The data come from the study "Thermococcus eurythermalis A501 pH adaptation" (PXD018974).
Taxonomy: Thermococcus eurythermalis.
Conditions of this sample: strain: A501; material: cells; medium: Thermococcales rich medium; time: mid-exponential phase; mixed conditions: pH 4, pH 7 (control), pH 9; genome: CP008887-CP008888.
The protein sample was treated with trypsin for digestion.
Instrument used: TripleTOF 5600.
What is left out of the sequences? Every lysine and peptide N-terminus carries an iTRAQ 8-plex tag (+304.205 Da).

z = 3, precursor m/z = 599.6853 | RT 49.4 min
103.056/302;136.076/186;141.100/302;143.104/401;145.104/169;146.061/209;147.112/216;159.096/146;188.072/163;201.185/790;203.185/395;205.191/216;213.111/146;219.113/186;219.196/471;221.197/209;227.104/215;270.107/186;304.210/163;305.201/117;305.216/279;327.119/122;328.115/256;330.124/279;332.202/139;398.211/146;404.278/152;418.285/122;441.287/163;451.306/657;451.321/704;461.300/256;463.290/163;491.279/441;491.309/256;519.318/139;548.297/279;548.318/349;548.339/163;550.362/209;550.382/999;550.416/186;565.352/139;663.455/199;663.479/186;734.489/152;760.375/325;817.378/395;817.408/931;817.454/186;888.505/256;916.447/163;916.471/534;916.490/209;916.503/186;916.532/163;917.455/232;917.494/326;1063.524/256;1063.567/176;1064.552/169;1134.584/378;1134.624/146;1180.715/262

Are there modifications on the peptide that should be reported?
No, there is none to report.

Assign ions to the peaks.
* 451.321 = y(1)
* 550.382 = y(2)
* 663.479 = y(3)
* 734.489 = y(4)
* 441.287 = y(5)^2+
* 519.318 = y(7)^2+
* 491.279 = b(1)
* 548.318 = b(2)
* 760.375 = b(4)
* 817.408 = b(5)
* 916.490 = b(6)
* 1063.567 = b(7)
* 1134.584 = b(8)
* 463.290 = a(1)
* 270.107 = int. GPD
* 305.216 = whole tag
* 1064.552 = b(7) isotope

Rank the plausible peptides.
WGPDGVFAIVK (very strong, 99%)